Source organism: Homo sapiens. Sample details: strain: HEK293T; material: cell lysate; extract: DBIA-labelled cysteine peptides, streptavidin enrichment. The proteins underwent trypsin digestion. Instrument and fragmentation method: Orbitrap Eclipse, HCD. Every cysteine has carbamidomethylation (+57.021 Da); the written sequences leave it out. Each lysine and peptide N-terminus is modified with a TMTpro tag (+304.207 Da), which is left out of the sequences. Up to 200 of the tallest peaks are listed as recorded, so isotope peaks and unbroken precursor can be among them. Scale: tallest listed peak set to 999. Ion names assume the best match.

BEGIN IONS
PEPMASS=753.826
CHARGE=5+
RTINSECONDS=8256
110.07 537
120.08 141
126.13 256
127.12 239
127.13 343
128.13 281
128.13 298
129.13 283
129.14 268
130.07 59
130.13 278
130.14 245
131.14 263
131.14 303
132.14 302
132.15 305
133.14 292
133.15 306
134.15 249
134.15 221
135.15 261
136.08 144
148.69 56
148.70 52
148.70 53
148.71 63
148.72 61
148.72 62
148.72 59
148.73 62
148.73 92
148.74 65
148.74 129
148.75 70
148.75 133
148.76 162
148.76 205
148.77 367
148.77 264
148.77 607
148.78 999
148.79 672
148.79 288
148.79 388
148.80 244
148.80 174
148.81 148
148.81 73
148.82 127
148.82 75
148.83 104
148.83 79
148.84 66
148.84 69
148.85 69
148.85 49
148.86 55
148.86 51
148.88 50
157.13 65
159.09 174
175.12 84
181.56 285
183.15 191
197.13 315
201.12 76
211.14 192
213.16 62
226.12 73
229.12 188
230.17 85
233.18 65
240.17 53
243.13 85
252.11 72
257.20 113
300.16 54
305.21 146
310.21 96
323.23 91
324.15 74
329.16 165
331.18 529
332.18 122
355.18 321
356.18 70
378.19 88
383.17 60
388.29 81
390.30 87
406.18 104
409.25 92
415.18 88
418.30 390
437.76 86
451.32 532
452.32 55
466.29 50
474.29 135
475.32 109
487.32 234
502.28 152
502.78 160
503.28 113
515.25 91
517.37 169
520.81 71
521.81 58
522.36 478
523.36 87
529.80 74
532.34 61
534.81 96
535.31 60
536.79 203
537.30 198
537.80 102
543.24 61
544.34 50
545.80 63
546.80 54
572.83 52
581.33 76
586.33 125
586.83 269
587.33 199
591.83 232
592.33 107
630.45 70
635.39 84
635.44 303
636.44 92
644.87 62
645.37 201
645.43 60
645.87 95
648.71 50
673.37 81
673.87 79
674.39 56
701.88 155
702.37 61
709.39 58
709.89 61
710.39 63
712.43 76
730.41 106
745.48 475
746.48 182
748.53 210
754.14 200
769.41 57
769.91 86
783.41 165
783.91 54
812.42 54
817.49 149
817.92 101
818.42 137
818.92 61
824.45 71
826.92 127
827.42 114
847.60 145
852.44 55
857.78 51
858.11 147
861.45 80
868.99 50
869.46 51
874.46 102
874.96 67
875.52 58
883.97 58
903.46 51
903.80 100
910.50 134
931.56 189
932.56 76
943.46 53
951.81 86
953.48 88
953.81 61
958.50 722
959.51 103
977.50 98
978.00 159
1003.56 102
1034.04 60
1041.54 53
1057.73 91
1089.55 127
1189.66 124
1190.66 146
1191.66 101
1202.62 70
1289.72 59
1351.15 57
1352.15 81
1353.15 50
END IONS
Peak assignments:
  451.32 y1 +K
  522.36 y2 +A
  635.44 y3 +L
  748.53 y4 +L
  847.60 y5 +V
  1057.73 y7 +PL
  418.30 b1 +L
  517.37 b2 +V
  630.45 b3 +I
  745.48 b4 +D
  931.56 b5 +W
  534.81 b6^2+ +H
  591.83 b7^2+ +N
  673.37 b8^2+ +Y
  701.88 b9^2+ +G
  783.41 b10^2+ +Y
  826.92 b11^2+ +S
  977.50 b14^2+ +IMG
  1034.04 b15^2+ +L
  857.78 b20^3+
  903.46 b21^3+ +H
  817.92 b11-H2O^2+
  874.46 b12-H2O^2+
  390.30 a1
  310.21 PLV internal
  406.18 HGPN internal
  110.07 Imm-H
  136.08 Imm-Y
  159.09 Imm-W
  305.21 tag ion
  126.13 tag reporter
  127.12 tag reporter
  127.13 tag reporter
  128.13 tag reporter
  128.13 tag reporter
  129.13 tag reporter
  129.14 tag reporter
  130.13 tag reporter
  130.14 tag reporter
  131.14 tag reporter
  131.14 tag reporter
  132.14 tag reporter
  132.15 tag reporter
  133.14 tag reporter
  133.15 tag reporter
  134.15 tag reporter
  134.15 tag reporter
  135.15 tag reporter
  452.32 y1 isotope
  523.36 y2 isotope
  535.31 b6^2+ isotope
  592.33 b7^2+ isotope
  636.44 y3 isotope
  673.87 b8^2+ isotope
  702.37 b9^2+ isotope
  746.48 b4 isotope
  783.91 b10^2+ isotope
  818.42 b11-H2O^2+ isotope
  827.42 b11^2+ isotope
  858.11 b20^3+ isotope
  874.96 b12-H2O^2+ isotope
  903.80 b21^3+ isotope
  932.56 b5 isotope
  978.00 b14^2+ isotope
Proposed sequence: LVIDWHNYGYSIMGLVHGPNHPLVLLAK, probability 0.99
Modifications: only the fixed ones | Backbone bonds with an ion: 20 of 27 | Neutral mass: 3764.094 Da | Order not fixed by the main ion series: I12-G14, V16-N20, P22-L23